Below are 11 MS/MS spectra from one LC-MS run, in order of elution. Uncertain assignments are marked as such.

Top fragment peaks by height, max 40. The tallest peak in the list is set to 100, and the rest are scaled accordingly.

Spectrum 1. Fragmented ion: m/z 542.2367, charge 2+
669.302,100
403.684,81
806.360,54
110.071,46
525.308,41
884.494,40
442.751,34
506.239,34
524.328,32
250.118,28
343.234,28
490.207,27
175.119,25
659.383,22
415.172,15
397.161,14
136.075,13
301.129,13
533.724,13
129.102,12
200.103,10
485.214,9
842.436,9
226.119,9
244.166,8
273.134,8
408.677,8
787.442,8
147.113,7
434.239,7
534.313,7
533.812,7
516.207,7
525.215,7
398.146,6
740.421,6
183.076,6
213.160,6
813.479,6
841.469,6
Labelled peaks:
- immonium H, 110.071
- immonium Y, 136.075
- y1, 175.119
- a2, 250.118
- int(YH-CO), 273.134
- int(YH), 301.129
- b3-H2O, 397.161
- b3-NH3, 398.146
- y6²⁺, 403.684
- b3, 415.172
- y7²⁺, 485.214
- y4, 506.239
- precursor-NH3²⁺, 533.724
- y5, 669.302
- y6, 806.360
Proposed sequence: NYHYCVER
Certainty: 0.99
Intensity explained: 56%; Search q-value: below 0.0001; From protein: S-adenosylmethionine-dependent methyltransferase domain-containing protein (Amuc_1977, B2UNS4); Measured neutral mass: 1082.459 Da; Order taken from the database: C5-E7

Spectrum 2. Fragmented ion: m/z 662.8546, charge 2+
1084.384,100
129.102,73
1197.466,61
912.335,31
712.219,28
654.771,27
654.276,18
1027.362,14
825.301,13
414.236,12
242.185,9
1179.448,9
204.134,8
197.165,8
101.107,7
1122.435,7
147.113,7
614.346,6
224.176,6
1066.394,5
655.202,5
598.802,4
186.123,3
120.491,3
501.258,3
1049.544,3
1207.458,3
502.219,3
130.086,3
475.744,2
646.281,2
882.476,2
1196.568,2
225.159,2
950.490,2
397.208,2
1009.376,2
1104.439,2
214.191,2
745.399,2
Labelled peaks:
- a1, 101.107
- y1-H2O, 129.102
- y1-NH3, 130.086
- y1, 147.113
- b2, 186.123
- b8²⁺, 475.744
- y10²⁺, 598.802
- y6, 745.399
- y7, 882.476
- b8, 950.490
- b9, 1049.544
Proposed sequence: KGWAHLQEVEK
Certainty: 0.90
Intensity explained: 22%; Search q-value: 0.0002; From protein: methylmalonyl-CoA mutase (Amuc_1983, B2UNS8); Measured neutral mass: 1323.695 Da; Order taken from the database: W3-A4, L6-E8

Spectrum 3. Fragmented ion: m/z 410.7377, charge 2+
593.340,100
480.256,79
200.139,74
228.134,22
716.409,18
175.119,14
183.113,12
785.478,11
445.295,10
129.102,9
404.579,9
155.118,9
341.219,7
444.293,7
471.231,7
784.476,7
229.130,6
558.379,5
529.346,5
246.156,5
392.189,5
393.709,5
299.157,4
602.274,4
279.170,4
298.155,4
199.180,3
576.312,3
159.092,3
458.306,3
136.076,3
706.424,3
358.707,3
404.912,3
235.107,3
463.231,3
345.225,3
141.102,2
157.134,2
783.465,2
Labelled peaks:
- immonium Y, 136.076
- y1, 175.119
- a2, 200.139
- b2, 228.134
- y2-NH3, 229.130
- int(AY), 235.107
- y2, 246.156
- b3, 341.219
- y3-NH3, 392.189
- y4-NH3, 463.231
- y4, 480.256
- y5-NH3, 576.312
- y5, 593.340
- y6, 706.424
Proposed sequence: NLIAYAR
Certainty: 0.99
Intensity explained: 68%; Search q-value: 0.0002; From protein: Putative lipoprotein (Amuc_2001, B2UP41); Measured neutral mass: 819.461 Da; Order taken from the database: A4-Y5

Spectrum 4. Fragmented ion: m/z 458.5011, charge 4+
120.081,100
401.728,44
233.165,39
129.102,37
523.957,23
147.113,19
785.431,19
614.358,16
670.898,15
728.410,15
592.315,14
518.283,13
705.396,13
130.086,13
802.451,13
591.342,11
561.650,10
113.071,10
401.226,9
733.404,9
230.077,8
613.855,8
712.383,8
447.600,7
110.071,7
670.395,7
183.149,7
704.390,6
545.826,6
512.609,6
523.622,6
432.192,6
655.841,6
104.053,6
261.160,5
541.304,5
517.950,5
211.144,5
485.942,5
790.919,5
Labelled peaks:
- immonium M, 104.053
- immonium H, 110.071
- immonium F, 120.081
- y1-H2O, 129.102
- y1-NH3, 130.086
- y1, 147.113
- b4, 432.192
Proposed sequence: GMKDVHEELKEFIKK
Certainty: 0.60
Competing matches: something else [0.40]
Measured neutral mass: 1829.975 Da

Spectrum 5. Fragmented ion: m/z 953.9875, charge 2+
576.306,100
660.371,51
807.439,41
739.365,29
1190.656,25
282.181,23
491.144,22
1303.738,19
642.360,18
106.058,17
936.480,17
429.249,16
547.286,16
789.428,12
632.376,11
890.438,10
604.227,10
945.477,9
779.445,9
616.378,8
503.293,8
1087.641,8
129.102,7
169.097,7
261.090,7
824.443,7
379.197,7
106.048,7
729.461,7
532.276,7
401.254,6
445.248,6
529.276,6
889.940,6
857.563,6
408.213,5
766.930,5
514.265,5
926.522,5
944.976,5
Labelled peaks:
- y1-H2O, 129.102
- b2, 261.090
- b4, 491.144
- y4, 503.293
- b5, 604.227
- y5, 616.378
- y6, 729.461
- y7, 857.563
- precursor-H2O²⁺, 944.976
- precursor-NH3²⁺, 945.477
- y9, 1087.641
- y10, 1190.656
- y11, 1303.738
Proposed sequence: MEDDIICTEKIIAERK
Certainty: 0.99
Intensity explained: 24%; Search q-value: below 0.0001; From protein: PUR-alpha/beta/gamma DNA/RNA-binding (Amuc_2038, B2UP77); Measured neutral mass: 1905.960 Da; Order taken from the database: M1-E2, T8-E9, A13-K16

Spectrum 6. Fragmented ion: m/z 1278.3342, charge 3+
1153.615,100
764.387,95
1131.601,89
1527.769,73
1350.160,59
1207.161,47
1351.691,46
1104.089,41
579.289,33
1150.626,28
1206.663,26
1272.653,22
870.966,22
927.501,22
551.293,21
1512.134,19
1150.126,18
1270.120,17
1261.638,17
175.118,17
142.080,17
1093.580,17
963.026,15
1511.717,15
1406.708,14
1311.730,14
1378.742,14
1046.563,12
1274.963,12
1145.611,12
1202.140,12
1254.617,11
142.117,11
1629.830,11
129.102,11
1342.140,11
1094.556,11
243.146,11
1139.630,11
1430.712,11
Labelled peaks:
- y1, 175.118
- int(NK), 243.146
- y15²⁺, 764.387
- b18²⁺, 1046.563
- b19²⁺, 1104.089
- y11, 1131.601
- b20²⁺, 1153.615
- b21²⁺, 1202.140
- y23²⁺, 1261.638
- precursor-NH3³⁺, 1272.653
- b12, 1311.730
- b24²⁺, 1351.691
- y14, 1430.712
- y15, 1527.769
Proposed sequence: LVNKSGKEQDIVLNMFKFDVPPSDPGTSLVSLSDR
Certainty: 0.60
Competing matches: something else [0.40]
Measured neutral mass: 3831.981 Da

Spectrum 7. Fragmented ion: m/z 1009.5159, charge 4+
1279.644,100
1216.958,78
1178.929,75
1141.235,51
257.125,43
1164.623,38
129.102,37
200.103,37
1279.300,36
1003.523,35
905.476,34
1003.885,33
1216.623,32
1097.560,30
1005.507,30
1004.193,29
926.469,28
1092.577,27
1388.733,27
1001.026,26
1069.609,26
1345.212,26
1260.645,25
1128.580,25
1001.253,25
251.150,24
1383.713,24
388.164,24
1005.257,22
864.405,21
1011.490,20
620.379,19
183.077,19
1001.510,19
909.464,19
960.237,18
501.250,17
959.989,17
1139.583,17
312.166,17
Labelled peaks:
- y1-H2O, 129.102
- b2-NH3, 183.077
- b2, 200.103
- b3, 257.125
- b4, 388.164
- b5, 501.250
- y5, 620.379
- b17²⁺, 926.469
- precursor-NH3⁴⁺, 1005.257
- precursor-NH3⁴⁺ M+1, 1005.507
- y29³⁺, 1097.560
- y30³⁺, 1141.235
- y31³⁺, 1178.929
- y32³⁺, 1216.623
- y32³⁺ M+1, 1216.958
- y34³⁺, 1279.300
- y34³⁺ M+1, 1279.644
Proposed sequence: AQGMILMDDSLRALHQAGLITTEDCIFRAEDKTIMK
Certainty: 0.90
Intensity explained: 54%; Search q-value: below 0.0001; From protein: Twitching motility protein (Amuc_0165, B2ULW5); Measured neutral mass: 4034.034 Da; Order taken from the database: A1-Q2, D8-A17, G18-D31, K32-K36

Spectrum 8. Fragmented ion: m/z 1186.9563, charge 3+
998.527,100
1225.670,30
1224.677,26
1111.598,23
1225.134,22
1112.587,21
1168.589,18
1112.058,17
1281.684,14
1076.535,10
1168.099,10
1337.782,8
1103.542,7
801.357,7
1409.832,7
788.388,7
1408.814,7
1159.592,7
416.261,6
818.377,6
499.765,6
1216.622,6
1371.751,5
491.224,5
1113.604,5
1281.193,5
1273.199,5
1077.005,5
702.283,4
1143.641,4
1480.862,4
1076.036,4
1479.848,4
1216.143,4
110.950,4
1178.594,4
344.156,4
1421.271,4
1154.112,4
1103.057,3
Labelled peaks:
- b4, 344.156
- y3, 416.261
- b5, 491.224
- y9²⁺, 499.765
- b7-NH3, 702.283
- y7, 788.388
- b8-NH3, 801.357
- b8, 818.377
- y9, 998.527
- b21²⁺, 1076.036
- b21²⁺ M+1, 1076.535
- y10, 1111.598
- b23-NH3²⁺, 1159.592
- b23²⁺, 1168.099
- y11, 1224.677
- y11 M+1, 1225.670
- y12, 1337.782
- y13, 1408.814
- y14, 1479.848
- y14 M+1, 1480.862
Proposed sequence: TGANFNNVLDDIHNKLGANAAAILIPIGAEDQLR
Certainty: 0.90
Intensity explained: 63%; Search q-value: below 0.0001; From protein: Elongation factor G (fusA, B2UMU2); Measured neutral mass: 3557.847 Da; Order taken from the database: T1-N4, N6-V8, L9-A20, P26-I27, G28-D31, Q32-R34

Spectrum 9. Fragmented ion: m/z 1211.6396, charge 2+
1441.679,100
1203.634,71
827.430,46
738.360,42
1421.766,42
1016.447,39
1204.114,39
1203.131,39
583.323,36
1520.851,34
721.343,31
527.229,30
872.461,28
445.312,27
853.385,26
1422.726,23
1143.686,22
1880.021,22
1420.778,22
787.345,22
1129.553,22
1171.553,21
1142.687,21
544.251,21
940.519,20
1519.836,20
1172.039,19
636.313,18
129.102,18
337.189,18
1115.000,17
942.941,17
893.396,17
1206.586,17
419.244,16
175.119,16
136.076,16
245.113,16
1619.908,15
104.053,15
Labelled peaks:
- immonium M, 104.053
- y1-H2O, 129.102
- immonium Y, 136.076
- y4, 445.312
- b5-NH3, 527.229
- b5, 544.251
- b7-NH3, 787.345
- y11, 1142.687
- y11 M+1, 1143.686
- precursor-NH3²⁺, 1203.131
- precursor-NH3²⁺ M+1, 1203.634
- y13, 1420.778
- y14, 1519.836
- y14 M+1, 1520.851
Proposed sequence: QLGMNPYVVYDGLEGLIDGKIK
Certainty: 0.60
Competing matches: something else [0.40]
Measured neutral mass: 2421.265 Da

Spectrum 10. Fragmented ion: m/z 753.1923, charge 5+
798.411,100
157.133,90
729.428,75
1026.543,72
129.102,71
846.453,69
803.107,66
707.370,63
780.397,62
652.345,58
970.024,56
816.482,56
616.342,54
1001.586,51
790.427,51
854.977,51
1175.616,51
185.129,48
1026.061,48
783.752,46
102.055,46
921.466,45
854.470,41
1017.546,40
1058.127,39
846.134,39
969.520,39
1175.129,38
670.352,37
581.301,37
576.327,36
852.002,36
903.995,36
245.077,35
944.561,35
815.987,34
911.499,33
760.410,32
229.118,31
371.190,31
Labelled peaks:
- a1, 102.055
- y1-H2O, 129.102
- int(AL-CO), 157.133
- int(AL), 185.129
- int(LD), 229.118
- int(DE), 245.077
- y5, 576.327
- b5-H2O, 581.301
- b6-H2O, 652.345
- b6, 670.352
- y6, 707.370
- y20³⁺, 760.410
- b7-H2O, 780.397
- y14²⁺, 790.427
- b7, 798.411
- y22³⁺, 803.107
- y15²⁺, 854.470
- y15²⁺ M+1, 854.977
- y16²⁺, 903.995
- b8, 911.499
- y8, 921.466
- y17²⁺, 969.520
- y17²⁺ M+1, 970.024
- y18-NH3²⁺, 1017.546
- y18²⁺, 1026.061
- y21²⁺, 1175.616
Proposed sequence: EALREAQLDEAEGADILMVKPATLYLDVMAAMRK
Certainty: 0.90
Intensity explained: 66%; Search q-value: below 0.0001; From protein: Delta-aminolevulinic acid dehydratase (Amuc_1730, B2UMJ2); Measured neutral mass: 3760.925 Da; Order taken from the database: E1-A6, D9-E12, D15-I16, P21-L26, D27-V28, A30-K34

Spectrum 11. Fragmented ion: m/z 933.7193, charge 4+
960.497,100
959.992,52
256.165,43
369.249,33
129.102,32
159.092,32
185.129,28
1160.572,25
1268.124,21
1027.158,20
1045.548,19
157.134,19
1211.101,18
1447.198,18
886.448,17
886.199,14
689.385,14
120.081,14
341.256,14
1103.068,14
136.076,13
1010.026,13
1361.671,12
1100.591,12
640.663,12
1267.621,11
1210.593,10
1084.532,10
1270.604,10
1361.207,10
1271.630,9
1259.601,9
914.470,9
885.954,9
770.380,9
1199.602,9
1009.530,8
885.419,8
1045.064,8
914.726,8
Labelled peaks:
- immonium F, 120.081
- immonium Y, 136.076
- a2, 157.134
- immonium W, 159.092
- b2, 185.129
- b3, 256.165
- a4, 341.256
- b4, 369.249
- y6, 770.380
- y7, 885.419
- y15²⁺, 959.992
- y15²⁺ M+1, 960.497
- y16²⁺, 1009.530
- y16²⁺ M+1, 1010.026
- y17²⁺, 1045.064
- y20²⁺, 1210.593
- y20²⁺ M+1, 1211.101
- y21²⁺, 1267.621
- y21²⁺ M+1, 1268.124
- y10, 1270.604
Proposed sequence: ALAIITAWGDWNTDDAVPYLFKAWKDESLHER
Certainty: 0.90
Intensity explained: 62%; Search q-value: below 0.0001; From protein: Uncharacterized protein (Amuc_0126, B2ULS6); Measured neutral mass: 3730.848 Da; Order taken from the database: A1-L2, I5-W11, T13-D15, P18-K22, A23-K25, E27-R32

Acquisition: organism=Akkermansia muciniphila ATCC BAA-835. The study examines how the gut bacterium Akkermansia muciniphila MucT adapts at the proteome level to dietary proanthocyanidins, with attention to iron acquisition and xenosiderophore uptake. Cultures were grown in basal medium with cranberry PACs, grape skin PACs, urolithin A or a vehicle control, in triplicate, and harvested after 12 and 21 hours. Sample details: strain: MucT (ATCC BAA-835); material: cells; medium: basal medium; treatment: vehicle control; time: 21 h. Protein digestion was performed with trypsin. Acquired on Orbitrap Exploris 480 with HCD.